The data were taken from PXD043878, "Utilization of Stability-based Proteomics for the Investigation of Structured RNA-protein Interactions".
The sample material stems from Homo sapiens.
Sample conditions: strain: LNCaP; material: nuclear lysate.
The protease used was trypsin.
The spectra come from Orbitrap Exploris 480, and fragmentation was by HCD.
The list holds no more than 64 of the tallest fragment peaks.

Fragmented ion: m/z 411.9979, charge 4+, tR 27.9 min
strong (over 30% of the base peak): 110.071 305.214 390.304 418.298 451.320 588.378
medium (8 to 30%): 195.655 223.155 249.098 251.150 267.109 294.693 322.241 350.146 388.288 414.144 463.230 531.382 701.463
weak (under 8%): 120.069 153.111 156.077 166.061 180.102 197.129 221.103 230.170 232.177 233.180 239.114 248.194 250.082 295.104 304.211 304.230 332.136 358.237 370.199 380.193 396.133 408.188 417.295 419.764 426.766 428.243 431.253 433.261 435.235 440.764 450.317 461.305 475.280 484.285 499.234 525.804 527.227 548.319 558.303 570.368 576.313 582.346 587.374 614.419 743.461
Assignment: [+304.2071]-ILM[+15.9949]EHIHK[+304.2071] (0.99)
Chemical formula: C62[13C]14H127N15[15N]4O18S; Error: -3.2 ppm; Explained intensity: 73%; Bond coverage: 7 of 7; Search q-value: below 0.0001; Source protein: Large ribosomal subunit protein eL19 (RPL19, P84098); Protein positions: 137-144
Peak identities:
y1 451.320
y2 588.378
y2 2+ 294.693
y3 701.463
y4 2+ 419.764
y5 2+ 484.285
b1 418.298
b2 531.382
y2-H2O 570.368
y5-H2O 2+ 475.280
b3-CH4SO 614.419
b4-CH4SO 743.461
a1 390.304
int. HI-CO 223.155
int. EH-CO 239.114
int. EH-H2O 249.098
int. HI 251.150
int. EH 267.109
int. EHI 380.193
int. M[+15.9949]EH-H2O 396.133
int. M[+15.9949]EH 414.144
int. LM[+15.9949]EH 527.227
immonium H 110.071
cleaved tag 305.214